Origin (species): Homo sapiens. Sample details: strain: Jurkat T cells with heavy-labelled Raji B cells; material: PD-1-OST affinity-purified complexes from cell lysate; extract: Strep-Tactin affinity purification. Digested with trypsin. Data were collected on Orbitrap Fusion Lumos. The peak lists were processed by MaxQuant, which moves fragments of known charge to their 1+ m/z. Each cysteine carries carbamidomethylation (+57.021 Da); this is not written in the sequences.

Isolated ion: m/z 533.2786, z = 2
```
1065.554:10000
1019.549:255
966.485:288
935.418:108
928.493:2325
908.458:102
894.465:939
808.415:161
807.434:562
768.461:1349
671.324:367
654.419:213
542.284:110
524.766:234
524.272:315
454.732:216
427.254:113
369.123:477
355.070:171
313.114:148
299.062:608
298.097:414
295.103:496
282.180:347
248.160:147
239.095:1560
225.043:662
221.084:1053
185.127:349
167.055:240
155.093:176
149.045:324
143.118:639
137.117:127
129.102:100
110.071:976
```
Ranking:
1. HCNSGLLVR(+10) | secure
Mods: a heavy SILAC label on R9; Mass error: +0.2 ppm; Explained intensity: 61%; Cleavages seen: 4 of 8; Protein match: CD27 antigen (CD27, P26842); Residues: 86-94; Organism: Homo sapiens
What each peak is: 110.071 is immonium H | 185.127 is y1 | 298.097 is b2 | 524.272 is prec-18(2+) | 524.766 is prec-17(2+) | 654.419 is y6 | 768.461 is y7 | 928.493 is y8 | 1065.554 is prec